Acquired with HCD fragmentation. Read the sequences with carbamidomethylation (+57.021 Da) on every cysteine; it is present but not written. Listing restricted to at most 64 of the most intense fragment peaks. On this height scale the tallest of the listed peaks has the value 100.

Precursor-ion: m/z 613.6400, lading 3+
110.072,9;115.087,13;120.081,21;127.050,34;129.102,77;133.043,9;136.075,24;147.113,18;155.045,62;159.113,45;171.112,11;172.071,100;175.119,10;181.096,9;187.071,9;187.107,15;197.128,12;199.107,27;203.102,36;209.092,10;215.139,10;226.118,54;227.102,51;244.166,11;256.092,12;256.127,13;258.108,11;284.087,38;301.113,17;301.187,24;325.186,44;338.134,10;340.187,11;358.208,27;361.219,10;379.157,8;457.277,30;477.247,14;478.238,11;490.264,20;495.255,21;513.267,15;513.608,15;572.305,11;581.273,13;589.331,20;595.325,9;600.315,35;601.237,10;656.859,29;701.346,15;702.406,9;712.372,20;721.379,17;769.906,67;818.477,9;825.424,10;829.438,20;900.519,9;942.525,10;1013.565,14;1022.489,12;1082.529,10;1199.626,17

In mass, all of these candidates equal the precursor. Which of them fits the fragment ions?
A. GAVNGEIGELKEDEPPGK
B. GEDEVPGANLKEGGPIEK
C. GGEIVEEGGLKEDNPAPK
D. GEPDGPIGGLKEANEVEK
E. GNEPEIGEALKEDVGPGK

The answer is E.

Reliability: near certain, 99%
Marked peaks:
- y1, 147.113
- y3, 301.187
- y4, 358.208
- y5, 457.277
- y6, 572.305
- y7, 701.346
- y8, 829.438
- y9, 942.525
- y10, 1013.565
- y12, 1199.626
- y12++, 600.315
- y13++, 656.859
- y14++, 721.379
- y15++, 769.906
- y15+++, 513.608
- b2, 172.071
- b3, 301.113
- y1-H2O, 129.102
- y2-NH3, 187.107
- y14-H2O++, 712.372
- y16-H2O++, 825.424
- b2-NH3, 155.045
- b3-NH3, 284.087
- IG internal, 171.112
- GE internal, 187.071
- EP-CO internal, 199.107
- EP-H2O internal, 209.092
- EP internal, 227.102
- GEA internal, 258.108
- PEI internal, 340.187